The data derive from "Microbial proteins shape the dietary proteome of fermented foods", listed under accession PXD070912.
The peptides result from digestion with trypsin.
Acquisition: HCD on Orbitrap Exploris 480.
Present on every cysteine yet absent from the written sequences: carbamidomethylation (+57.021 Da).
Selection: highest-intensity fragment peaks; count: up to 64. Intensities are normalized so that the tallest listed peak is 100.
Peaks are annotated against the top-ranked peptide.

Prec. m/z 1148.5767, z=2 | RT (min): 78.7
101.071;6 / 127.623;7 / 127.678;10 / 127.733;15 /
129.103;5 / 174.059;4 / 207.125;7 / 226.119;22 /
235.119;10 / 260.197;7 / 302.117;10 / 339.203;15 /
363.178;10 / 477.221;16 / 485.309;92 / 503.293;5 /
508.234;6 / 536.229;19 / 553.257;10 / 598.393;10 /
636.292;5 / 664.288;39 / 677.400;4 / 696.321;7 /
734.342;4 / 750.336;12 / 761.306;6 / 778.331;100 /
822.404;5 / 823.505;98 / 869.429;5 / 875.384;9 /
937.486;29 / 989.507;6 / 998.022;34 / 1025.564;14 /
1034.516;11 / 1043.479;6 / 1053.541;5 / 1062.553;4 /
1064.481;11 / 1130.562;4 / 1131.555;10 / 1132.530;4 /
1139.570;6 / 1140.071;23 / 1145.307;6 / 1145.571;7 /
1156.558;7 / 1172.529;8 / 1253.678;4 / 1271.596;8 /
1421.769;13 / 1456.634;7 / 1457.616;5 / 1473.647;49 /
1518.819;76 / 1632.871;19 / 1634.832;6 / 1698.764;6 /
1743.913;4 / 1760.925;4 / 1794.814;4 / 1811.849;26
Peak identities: 101.071 -> imm Q; 129.103 -> y1-18; 174.059 -> b1; 207.125 -> internal-PH-28; 226.119 -> internal-QP; 235.119 -> internal-PH; 260.197 -> y2; 302.117 -> b2; 339.203 -> internal-PQL; 363.178 -> internal-QPH; 477.221 -> internal-PHQN; 485.309 -> y4; 508.234 -> a4; 536.229 -> b4; 598.393 -> y5; 636.292 -> b11(2+); 664.288 -> b5; 677.400 -> internal-PQLPQI; 750.336 -> a6; 761.306 -> b6-17; 778.331 -> b6; 823.505 -> y7; 875.384 -> b7; 989.507 -> y18-17(2+); 998.022 -> y18(2+); 1025.564 -> y9; 1043.479 -> b9; 1053.541 -> y19-17(2+); 1139.570 -> prec-18(2+); 1140.071 -> prec-17(2+); 1156.558 -> b10; 1253.678 -> y11; 1271.596 -> b11; 1421.769 -> y13; 1473.647 -> b13; 1518.819 -> y14; 1632.871 -> y15; 1698.764 -> b15; 1760.925 -> y16; 1794.814 -> b16-17; 1811.849 -> b16
Interpretation: [+42.0106]-MQPHQNPPALDSDPQLPQIK 99%
Theoretical neutral mass: 2295.1318 Da; Mass error: +3.1 ppm; Explained intensity: 82%; Bond coverage: 13 of 19; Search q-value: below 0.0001